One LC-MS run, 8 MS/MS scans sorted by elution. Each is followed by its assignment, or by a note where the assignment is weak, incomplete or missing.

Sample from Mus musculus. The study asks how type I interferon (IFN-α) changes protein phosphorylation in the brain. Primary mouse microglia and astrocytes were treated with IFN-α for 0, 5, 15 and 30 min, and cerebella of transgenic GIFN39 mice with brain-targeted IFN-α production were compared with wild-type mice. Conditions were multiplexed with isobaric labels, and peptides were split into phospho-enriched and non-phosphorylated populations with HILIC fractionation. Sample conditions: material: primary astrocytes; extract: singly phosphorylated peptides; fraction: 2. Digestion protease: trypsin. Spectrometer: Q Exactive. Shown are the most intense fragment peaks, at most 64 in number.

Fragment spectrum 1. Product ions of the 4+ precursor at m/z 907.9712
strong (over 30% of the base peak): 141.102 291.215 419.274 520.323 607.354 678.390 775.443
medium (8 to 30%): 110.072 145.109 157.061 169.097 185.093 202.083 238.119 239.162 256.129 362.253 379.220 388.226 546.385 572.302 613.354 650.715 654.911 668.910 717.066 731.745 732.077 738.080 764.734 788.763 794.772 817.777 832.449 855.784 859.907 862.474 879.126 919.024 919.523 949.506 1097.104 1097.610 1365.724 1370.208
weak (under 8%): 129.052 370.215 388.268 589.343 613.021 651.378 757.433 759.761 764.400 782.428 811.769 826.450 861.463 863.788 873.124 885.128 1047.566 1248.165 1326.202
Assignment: (+144.10)-LK(+144.10)RPTPAFHSS(+79.97)RTSLAGDTSNSSSPASTGAK(+144.10)
Reliability: 25%
Next best: (+144.10)-LK(+144.10)RPTPAFHSSRTS(+79.97)LAGDTSNSSSPASTGAK(+144.10), probability 25%; (+144.10)-LK(+144.10)RPTPAFHS(+79.97)SRTSLAGDTSNSSSPASTGAK(+144.10), probability 20%; (+144.10)-LK(+144.10)RPTPAFHSSRT(+79.97)SLAGDTSNSSSPASTGAK(+144.10), probability 10%
Precursor neutral mass: 3627.856 Da
What each peak is for the leading candidate: 291.215 = y1, 362.253 = y2, 419.274 = y3, 520.323 = y4, 607.354 = y5, 678.390 = y6, 775.443 = y7, 388.226 = y7++, 862.474 = y8, 949.506 = y9, 668.910 = b9++, 764.400 = b18+++, 589.343 = y5-H2O, 757.433 = y7-H2O, 379.220 = y7-H2O++, 919.024 = b14-H3PO4++, 1097.104 = b18-H3PO4++, 1248.165 = b21-H3PO4++, 141.102 = int(PA-CO), 169.097 = int(PA), 185.093 = int(SP), 202.083 = int(SN), 238.119 = int(SPA-H2O), 256.129 = int(SPA), 110.072 = Imm-H, 145.109 = tag ion, 764.734 = b18+++ M+1, 919.523 = b14-H3PO4++ M+1, 1097.610 = b18-H3PO4++ M+1

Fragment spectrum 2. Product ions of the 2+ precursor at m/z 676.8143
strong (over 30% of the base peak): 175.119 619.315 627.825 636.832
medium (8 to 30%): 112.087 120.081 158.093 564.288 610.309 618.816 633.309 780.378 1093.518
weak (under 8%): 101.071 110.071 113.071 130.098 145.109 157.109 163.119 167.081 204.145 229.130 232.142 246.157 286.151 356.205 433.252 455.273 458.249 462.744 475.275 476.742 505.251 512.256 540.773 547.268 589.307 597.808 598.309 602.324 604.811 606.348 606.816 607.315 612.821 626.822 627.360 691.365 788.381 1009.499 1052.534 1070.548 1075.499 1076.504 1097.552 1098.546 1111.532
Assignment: (+144.10)-SSRFS(+79.97)GGFGAR
Reliability: 99%
Next best: n/a
Intensity explained: 57% | Organism: Mus musculus | Precursor neutral mass: 1351.614 Da
What each peak is: 175.119 = y1, 246.157 = y2, 564.288 = y6, 232.142 = b1, 475.275 = b3, 157.109 = y1-H2O, 158.093 = y1-NH3, 229.130 = y2-NH3, 286.151 = y3-NH3, 547.268 = y6-NH3, 633.309 = y7-H3PO4, 780.378 = y8-H3PO4, 512.256 = y10-H3PO4++, 458.249 = b3-NH3, 691.365 = b5-H3PO4, 476.742 = b8-H3PO4++, 1009.499 = b9-H3PO4, 505.251 = b9-H3PO4++, 540.773 = b10-H3PO4++, 204.145 = a1, 627.825 = precursor-H3PO4++, 112.087 = Imm-R-NH3, 120.081 = Imm-F, 145.109 = tag ion

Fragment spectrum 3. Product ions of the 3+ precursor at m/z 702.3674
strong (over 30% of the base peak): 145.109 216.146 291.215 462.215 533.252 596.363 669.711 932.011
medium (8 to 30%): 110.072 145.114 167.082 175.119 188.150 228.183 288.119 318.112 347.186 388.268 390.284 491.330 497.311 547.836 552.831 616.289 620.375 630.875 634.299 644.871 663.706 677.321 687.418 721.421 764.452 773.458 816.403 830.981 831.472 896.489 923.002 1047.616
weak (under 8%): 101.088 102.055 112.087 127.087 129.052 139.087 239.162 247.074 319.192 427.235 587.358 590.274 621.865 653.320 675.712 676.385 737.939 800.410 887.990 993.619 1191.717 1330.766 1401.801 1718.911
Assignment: (+144.10)-AMDATLS(+79.97)PTK(+144.10)TETVK(+144.10)
Reliability: 99%
Next best: n/a
Intensity explained: 73% | Organism: Mus musculus | Precursor neutral mass: 2104.080 Da
What each peak is: 291.215 = y1, 390.284 = y2, 491.330 = y3, 620.375 = y4, 721.421 = y5, 993.619 = y6, 497.311 = y6++, 547.836 = y7++, 1191.717 = y8, 596.363 = y8++, 216.146 = b1, 347.186 = b2, 462.215 = b3, 533.252 = b4, 634.299 = b5, 587.358 = y8-H2O++, 630.875 = y9-H3PO4++, 687.418 = y10-H3PO4++, 737.939 = y11-H3PO4++, 773.458 = y12-H3PO4++, 896.489 = y14-H3PO4++, 616.289 = b5-H2O, 816.403 = b7-H3PO4, 188.150 = a1, 319.192 = a2, 669.711 = precursor-H3PO4+++, 247.074 = int(MD), 288.119 = int(DAT), 318.112 = int(MDA), 102.055 = Imm-E, 145.109 = tag ion

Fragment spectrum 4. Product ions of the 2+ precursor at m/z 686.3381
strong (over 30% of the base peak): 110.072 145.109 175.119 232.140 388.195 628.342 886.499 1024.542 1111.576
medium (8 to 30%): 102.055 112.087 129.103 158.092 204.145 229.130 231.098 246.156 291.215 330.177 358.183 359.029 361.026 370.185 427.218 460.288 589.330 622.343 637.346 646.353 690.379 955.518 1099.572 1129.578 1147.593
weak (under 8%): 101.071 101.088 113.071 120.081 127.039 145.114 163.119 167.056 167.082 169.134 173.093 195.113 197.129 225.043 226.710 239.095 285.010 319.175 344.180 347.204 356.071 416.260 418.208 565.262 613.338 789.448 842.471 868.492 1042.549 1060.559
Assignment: (+144.10)-SSS(+79.97)PVTELTAR
Reliability: 99%
Next best: n/a
Intensity explained: 58% | Organism: Mus musculus | Precursor neutral mass: 1370.662 Da
What each peak is: 175.119 = y1, 246.156 = y2, 347.204 = y3, 460.288 = y4, 589.330 = y5, 690.379 = y6, 789.448 = y7, 886.499 = y8, 232.140 = b1, 319.175 = b2, 158.092 = y1-NH3, 229.130 = y2-NH3, 330.177 = y3-NH3, 868.492 = y8-H2O, 955.518 = y9-H3PO4, 1042.549 = y10-H3PO4, 388.195 = b3-H3PO4, 1099.572 = b10-H3PO4, 204.145 = a1, 637.346 = precursor-H3PO4++, 169.134 = int(PV-CO), 173.093 = int(TA), 197.129 = int(PV), 231.098 = int(TE), 344.180 = int(TEL), 427.218 = int(PVTE), 102.055 = Imm-E, 112.087 = Imm-R-NH3, 145.109 = tag ion

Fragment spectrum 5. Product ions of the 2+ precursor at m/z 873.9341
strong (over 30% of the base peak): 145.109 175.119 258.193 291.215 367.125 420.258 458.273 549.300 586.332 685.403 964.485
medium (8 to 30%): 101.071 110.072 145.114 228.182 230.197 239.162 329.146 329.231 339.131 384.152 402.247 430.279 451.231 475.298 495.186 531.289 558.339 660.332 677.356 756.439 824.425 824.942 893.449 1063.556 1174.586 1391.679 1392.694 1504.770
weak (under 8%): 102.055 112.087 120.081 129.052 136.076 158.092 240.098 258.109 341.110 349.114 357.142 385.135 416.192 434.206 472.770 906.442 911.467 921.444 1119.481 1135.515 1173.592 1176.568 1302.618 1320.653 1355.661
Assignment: (+144.10)-IAEQVAS(+79.97)FQEEK(+144.10)
Reliability: 99%
Next best: n/a
Intensity explained: 73% | Organism: Mus musculus | Precursor neutral mass: 1745.854 Da
What each peak is: 291.215 = y1, 420.258 = y2, 549.300 = y3, 677.356 = y4, 824.425 = y5, 258.193 = b1, 329.231 = b2, 458.273 = b3, 586.332 = b4, 685.403 = b5, 756.439 = b6, 402.247 = y2-H2O, 531.289 = y3-H2O, 660.332 = y4-NH3, 893.449 = y6-H3PO4, 964.485 = y7-H3PO4, 1063.556 = y8-H3PO4, 1320.653 = y10-H3PO4, 1391.679 = y11-H3PO4, 230.197 = a1, 430.279 = a3, 558.339 = a4, 824.942 = precursor-H3PO4++, 240.098 = int(EQ-H2O), 258.109 = int(EQ), 329.146 = int(AEQ), 101.071 = Imm-Q, 102.055 = Imm-E, 120.081 = Imm-F, 145.109 = tag ion, 1392.694 = y11-H3PO4 M+1

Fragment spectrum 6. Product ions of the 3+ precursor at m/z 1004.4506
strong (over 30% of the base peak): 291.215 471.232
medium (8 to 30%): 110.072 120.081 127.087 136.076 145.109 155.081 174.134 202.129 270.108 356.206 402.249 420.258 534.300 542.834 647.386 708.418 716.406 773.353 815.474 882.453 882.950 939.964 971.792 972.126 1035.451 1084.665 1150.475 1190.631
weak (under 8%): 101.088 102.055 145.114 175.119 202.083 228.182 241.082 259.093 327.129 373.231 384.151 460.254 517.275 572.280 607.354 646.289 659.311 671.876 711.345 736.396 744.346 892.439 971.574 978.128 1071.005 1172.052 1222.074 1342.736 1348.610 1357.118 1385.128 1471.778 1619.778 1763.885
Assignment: (+144.10)-GPGDTSNFDDYEEEEIRVS(+79.97)INEK(+144.10)
Reliability: 99%
Next best: n/a
Intensity explained: 83% | Organism: Mus musculus | Precursor neutral mass: 3010.330 Da
What each peak is: 291.215 = y1, 420.258 = y2, 534.300 = y3, 647.386 = y4, 202.129 = b1, 356.206 = b3, 471.232 = b4, 572.280 = b5, 659.311 = b6, 773.353 = b7, 1035.451 = b9, 1150.475 = b10, 402.249 = y2-H2O, 517.275 = y3-NH3, 716.406 = y5-H3PO4, 815.474 = y6-H3PO4, 971.574 = y7-H3PO4, 1084.665 = y8-H3PO4, 542.834 = y8-H3PO4++, 607.354 = y9-H3PO4++, 1342.736 = y10-H3PO4, 671.876 = y10-H3PO4++, 1471.778 = y11-H3PO4, 736.396 = y11-H3PO4++, 1763.885 = y13-H3PO4, 882.453 = y13-H3PO4++, 939.964 = y14-H3PO4++, 1071.005 = y16-H3PO4++, 1222.074 = y19-H3PO4++, 174.134 = a1, 971.792 = precursor-H3PO4+++, 127.087 = int(PG-CO), 155.081 = int(PG), 202.083 = int(SN), 241.082 = int(EE-H2O), 259.093 = int(EE), 270.108 = int(PGD), 102.055 = Imm-E, 120.081 = Imm-F, 136.076 = Imm-Y, 145.109 = tag ion, 882.950 = y13-H3PO4++ M+1, 972.126 = precursor-H3PO4+++ M+1

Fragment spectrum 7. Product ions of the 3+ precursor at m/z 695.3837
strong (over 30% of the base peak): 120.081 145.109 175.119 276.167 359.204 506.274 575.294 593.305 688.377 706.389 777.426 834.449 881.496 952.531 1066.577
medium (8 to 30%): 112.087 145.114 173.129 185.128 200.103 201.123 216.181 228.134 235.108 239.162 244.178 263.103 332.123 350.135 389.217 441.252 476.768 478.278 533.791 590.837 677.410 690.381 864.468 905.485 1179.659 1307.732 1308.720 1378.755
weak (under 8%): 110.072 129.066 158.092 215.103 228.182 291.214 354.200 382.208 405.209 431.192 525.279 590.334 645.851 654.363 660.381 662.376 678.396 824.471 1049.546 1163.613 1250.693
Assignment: (+144.10)-VDFSLAGALNAGFK(+144.10)ETR
Reliability: 99%
Next best: n/a
Intensity explained: 87% | Organism: Mus musculus | Precursor neutral mass: 2083.129 Da
What each peak is: 175.119 = y1, 276.167 = y2, 405.209 = y3, 677.410 = y4, 824.471 = y5, 881.496 = y6, 441.252 = y6++, 952.531 = y7, 476.768 = y7++, 1066.577 = y8, 533.791 = y8++, 1179.659 = y9, 590.334 = y9++, 1250.693 = y10, 654.363 = y11++, 1378.755 = y12, 244.178 = b1, 359.204 = b2, 506.274 = b3, 593.305 = b4, 706.389 = b5, 777.426 = b6, 834.449 = b7, 905.485 = b8, 158.092 = y1-NH3, 660.381 = y4-NH3, 864.468 = y6-NH3, 1049.546 = y8-NH3, 525.279 = y8-NH3++, 645.851 = y11-NH3++, 575.294 = b4-H2O, 688.377 = b5-H2O, 216.181 = a1, 478.278 = a3, 678.396 = a5, 129.066 = int(AG), 173.129 = int(SL-CO), 185.128 = int(LA), 200.103 = int(AGA), 201.123 = int(SL), 228.134 = int(LN), 235.108 = int(FS), 263.103 = int(DF), 332.123 = int(DFS-H2O), 350.135 = int(DFS), 112.087 = Imm-R-NH3, 120.081 = Imm-F, 145.109 = tag ion

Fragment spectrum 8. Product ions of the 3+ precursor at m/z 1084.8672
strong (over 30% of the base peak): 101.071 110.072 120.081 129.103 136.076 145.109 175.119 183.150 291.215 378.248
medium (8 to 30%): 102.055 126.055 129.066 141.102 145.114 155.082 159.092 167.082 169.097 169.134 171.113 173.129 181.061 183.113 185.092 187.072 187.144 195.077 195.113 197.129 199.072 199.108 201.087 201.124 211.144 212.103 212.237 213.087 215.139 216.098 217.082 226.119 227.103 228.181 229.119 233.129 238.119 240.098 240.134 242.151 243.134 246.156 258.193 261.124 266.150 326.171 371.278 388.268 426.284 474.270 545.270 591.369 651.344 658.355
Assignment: (+144.10)-VLS(+79.97)PLRSPPLLGSES(+79.97)PYEDFLSADSK(+144.10)
Reliability: 20%
Next best: (+144.10)-VLS(+79.97)PLRS(+79.97)PPLLGSESPYEDFLSADSK(+144.10), probability 15%; (+144.10)-VLS(+79.97)PLRSPPLLGSESPY(+79.97)EDFLSADSK(+144.10), probability 5%; (+144.10)-VLSPLRS(+79.97)PPLLGSES(+79.97)PYEDFLSADSK(+144.10), probability 5%
Precursor neutral mass: 3251.580 Da
What each peak is for the leading candidate: 291.215 = y1, 378.248 = y2, 651.344 = y5, 326.171 = y5++, 426.284 = b3-H3PO4, 102.055 = Imm-E, 120.081 = Imm-F, 136.076 = Imm-Y, 145.109 = tag ion